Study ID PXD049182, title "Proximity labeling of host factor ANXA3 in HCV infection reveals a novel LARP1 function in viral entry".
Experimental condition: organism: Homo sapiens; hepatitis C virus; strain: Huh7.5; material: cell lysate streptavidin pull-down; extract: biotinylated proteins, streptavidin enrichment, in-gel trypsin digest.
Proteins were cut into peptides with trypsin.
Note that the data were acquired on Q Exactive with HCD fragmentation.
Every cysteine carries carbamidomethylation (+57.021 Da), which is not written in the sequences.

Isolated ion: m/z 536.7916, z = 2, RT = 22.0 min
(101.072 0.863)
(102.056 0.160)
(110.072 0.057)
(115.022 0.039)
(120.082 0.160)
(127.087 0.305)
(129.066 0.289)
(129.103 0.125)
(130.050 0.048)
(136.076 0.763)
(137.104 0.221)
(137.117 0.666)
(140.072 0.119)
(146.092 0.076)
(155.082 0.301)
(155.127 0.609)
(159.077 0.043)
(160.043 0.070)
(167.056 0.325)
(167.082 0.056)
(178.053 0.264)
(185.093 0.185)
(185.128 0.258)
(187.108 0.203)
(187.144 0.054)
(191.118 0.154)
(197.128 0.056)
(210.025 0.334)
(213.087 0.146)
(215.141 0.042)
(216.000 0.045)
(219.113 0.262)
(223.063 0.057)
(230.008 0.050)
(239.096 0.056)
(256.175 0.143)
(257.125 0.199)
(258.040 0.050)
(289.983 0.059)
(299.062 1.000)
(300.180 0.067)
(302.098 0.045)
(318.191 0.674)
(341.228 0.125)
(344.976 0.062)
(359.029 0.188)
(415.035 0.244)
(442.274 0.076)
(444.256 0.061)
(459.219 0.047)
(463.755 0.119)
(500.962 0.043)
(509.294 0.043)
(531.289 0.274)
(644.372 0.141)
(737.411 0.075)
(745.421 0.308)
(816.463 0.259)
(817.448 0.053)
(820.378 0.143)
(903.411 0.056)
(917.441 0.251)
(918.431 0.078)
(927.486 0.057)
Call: GAQATLSSTTK(+8.01) (high)
PTMs: a heavy SILAC label on K11
Elemental formula: C37[13C]6H77N11[15N]2O18
Monoisotopic mass: 1071.5652 Da
Bonds covered: 8 of 10
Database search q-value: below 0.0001
Measured neutral mass: 1071.569 Da
Fragment assignments:
m/z 101.072: a_2
m/z 137.117: y_1-H2O
m/z 155.127: y_1
m/z 745.421: y_7
m/z 129.066: b_2
m/z 531.289: y_5
m/z 816.463: y_8
m/z 257.125: b_3
m/z 256.175: y_2
m/z 644.372: y_6
m/z 463.755: y_9-H2O 2+
m/z 444.256: y_4
m/z 927.486: y_9-NH3